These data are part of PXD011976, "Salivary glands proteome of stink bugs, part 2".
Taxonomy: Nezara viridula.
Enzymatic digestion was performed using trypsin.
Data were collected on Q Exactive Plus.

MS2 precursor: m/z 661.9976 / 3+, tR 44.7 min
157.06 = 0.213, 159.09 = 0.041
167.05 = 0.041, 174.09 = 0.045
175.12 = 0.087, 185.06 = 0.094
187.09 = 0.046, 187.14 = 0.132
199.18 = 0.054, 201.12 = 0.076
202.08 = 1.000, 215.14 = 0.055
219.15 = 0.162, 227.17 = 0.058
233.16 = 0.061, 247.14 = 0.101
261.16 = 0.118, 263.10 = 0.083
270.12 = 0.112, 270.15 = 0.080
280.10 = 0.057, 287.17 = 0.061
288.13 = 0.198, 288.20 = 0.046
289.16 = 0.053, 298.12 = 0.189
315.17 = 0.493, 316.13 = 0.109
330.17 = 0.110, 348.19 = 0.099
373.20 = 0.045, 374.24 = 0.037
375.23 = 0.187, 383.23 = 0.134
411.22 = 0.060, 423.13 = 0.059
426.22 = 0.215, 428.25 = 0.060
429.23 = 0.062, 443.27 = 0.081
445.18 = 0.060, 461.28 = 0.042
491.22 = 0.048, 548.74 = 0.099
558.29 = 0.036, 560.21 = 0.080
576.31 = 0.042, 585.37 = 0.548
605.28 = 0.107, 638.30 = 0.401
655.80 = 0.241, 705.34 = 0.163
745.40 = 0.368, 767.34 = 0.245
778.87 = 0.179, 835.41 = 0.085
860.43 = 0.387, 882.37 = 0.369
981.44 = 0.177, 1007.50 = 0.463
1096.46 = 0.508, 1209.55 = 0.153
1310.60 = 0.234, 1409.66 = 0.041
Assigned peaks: 175.12 is y1; 289.16 is y2; 426.22 is y3; 638.30 is y5; 767.34 is y6; 882.37 is y7; 981.44 is y8; 491.22 is y8²⁺; 1096.46 is y9; 548.74 is y9²⁺; 1209.55 is y10; 605.28 is y10²⁺; 1310.60 is y11; 655.80 is y11²⁺; 1409.66 is y12; 705.34 is y12²⁺; 778.87 is y13²⁺; 835.41 is y14²⁺; 202.08 is b2; 315.17 is b3; 428.25 is b4; 185.06 is b2-NH3; 411.22 is b4-NH3; 558.29 is b5-NH3; 174.09 is a2; 287.17 is a3; 187.14 is int. TI-CO; 199.18 is int. LL-CO; 201.12 is int. VT; 215.14 is int. TI; 219.15 is int. FV-CO; 227.17 is int. LL; 233.16 is int. LF-CO; 247.14 is int. FV; 261.16 is int. LF; 348.19 is int. FVT; 374.24 is int. LLF; 429.23 is int. VTID; 461.28 is int. LFVT
Ranking:
- SNLLFVTIDVDEPDHNR [99%]
Modifications: none | Theoretical neutral mass: 1982.9698 Da | Mass error: +0.6 ppm | Cleavages seen: 14 of 16 | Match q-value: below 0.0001 | Protein: Protein disulfide-isomerase (NEZAVI_LOCUS9495, A0A9P0HDX3)